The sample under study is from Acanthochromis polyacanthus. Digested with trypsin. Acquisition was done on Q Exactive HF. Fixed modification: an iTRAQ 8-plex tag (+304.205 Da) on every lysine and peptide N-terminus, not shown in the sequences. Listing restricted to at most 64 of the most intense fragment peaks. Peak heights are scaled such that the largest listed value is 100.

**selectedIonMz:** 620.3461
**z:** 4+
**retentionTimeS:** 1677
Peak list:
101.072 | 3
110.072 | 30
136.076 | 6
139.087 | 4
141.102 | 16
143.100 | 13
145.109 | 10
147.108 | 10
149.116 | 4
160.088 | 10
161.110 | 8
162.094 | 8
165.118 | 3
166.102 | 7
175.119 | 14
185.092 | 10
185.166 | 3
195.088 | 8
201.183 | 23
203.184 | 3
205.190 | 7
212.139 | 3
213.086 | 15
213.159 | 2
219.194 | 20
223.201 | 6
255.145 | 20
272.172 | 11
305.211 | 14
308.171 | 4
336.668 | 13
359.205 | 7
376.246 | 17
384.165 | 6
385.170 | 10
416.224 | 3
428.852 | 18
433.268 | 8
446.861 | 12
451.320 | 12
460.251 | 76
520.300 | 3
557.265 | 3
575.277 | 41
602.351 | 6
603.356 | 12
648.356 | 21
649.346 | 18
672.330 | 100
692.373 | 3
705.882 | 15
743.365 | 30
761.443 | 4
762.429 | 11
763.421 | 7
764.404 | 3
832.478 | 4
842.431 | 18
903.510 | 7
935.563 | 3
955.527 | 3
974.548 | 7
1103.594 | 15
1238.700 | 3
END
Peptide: AGSQLAAAEHGIIIVAPDTSPR (confidence 99%)
Elemental formula: C101[13C]7H180N31[15N]O34
Error: +0.3 ppm
Matched intensity: 70%
Bond coverage: 21 of 21
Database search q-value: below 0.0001
Organism: Acanthochromis polyacanthus
Observed mass: 2477.355 Da
Order not fixed by the main ion series: none
Peak labels: 672.330 y6 | 460.251 y4 | 575.277 y5 | 110.072 imm(H) | 743.365 y7 | 648.356 b4 | 255.145 y2-NH3 | 842.431 y8 | 649.346 b11²⁺ | 376.246 b1 | 705.882 b12²⁺ | 213.086 int. PD | 1103.594 b9 | 175.119 y1 | 305.211 intact tag | 336.668 y6²⁺ | 762.429 b13²⁺ | 272.172 y2 | 385.170 int. APDT | 185.092 int. SP | 195.088 int. HG | 433.268 b2 | 903.510 b7 | 359.205 y3 | 974.548 b8 | 761.443 b5 | 832.478 b6 | 308.171 int. HGI | 520.300 b3 | 1238.700 y12 | 557.265 y5-H2O | 101.072 imm(Q) | 185.166 int. IV-CO | 955.527 y9 | 213.159 int. IV